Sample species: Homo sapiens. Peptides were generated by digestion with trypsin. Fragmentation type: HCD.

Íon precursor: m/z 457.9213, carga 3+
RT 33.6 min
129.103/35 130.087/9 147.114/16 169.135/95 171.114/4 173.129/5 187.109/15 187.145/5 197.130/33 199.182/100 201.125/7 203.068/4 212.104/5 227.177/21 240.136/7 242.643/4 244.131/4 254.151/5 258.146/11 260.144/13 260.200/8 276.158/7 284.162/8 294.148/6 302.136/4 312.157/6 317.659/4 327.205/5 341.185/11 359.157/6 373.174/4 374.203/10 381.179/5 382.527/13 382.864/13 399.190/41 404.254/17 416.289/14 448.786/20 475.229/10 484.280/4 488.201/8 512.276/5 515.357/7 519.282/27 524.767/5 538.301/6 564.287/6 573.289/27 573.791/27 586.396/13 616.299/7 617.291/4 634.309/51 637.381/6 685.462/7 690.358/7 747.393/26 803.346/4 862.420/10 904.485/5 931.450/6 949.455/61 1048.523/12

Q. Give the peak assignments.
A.
199.18 a2
169.14 int PV-CO
949.46 y8
634.31 y5
399.19 int PVSD
129.10 y1-H2O
197.13 int PV
519.28 y4
573.79 y10++ 13C
573.29 y10++
747.39 y6
227.18 b2
404.25 y3
147.11 y1
187.11 int VS
260.14 y4++
1048.52 y9
258.15 y2-H2O
374.20 y6++
862.42 y7
475.23 y8++
130.09 y1-NH3
284.16 int PVS
488.20 int N(deam)DKE
616.30 y5-H2O
276.16 y2
931.45 y8-H2O
359.16 int N(deam)DK
564.29 y10-H2O++
512.28 int PVSDI
524.77 y9++
203.07 int SD
244.13 int DK
373.17 int DKE
317.66 y5++
302.14 int VSD

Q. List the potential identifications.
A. {"LIPVSDIN(deam)DKEK": "firm, 99%"}